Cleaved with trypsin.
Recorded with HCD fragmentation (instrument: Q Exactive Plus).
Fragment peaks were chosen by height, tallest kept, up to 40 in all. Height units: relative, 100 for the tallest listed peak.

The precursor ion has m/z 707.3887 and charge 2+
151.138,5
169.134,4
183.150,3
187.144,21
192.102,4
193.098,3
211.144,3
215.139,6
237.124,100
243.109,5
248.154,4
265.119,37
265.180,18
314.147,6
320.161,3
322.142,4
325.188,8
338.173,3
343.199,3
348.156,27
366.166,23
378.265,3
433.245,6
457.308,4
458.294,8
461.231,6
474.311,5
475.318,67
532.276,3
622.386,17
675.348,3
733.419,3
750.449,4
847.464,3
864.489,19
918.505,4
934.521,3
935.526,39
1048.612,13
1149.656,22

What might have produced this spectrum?
TYTIANQFPLNK[Label:2H(4)]
P(correct): 99%

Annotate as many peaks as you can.
151.14: y1, 265.18: y2, 378.27: y3, 475.32: y4, 622.39: y5, 750.45: y6, 864.49: y7, 935.53: y8, 1048.61: y9, 1149.66: y10, 265.12: b2, 366.17: b3, 248.15: y2-NH3, 457.31: y4-H2O, 458.29: y4-NH3, 733.42: y6-NH3, 847.46: y7-NH3, 918.51: y8-NH3, 348.16: b3-H2O, 532.28: b5-H2O, 237.12: a2, 338.17: a3, 183.15: int(PL-CO), 187.14: int(TI-CO), 211.14: int(PL), 215.14: int(TI), 243.11: int(NQ), 314.15: int(ANQ), 325.19: int(PLN)

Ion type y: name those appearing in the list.
y1, y2, y3, y4, y5, y6, y7, y8, y9 and y10.

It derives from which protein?
Phenylalanine--tRNA ligase beta subunit (FARSB, Q9NSD9), residues 384 to 395.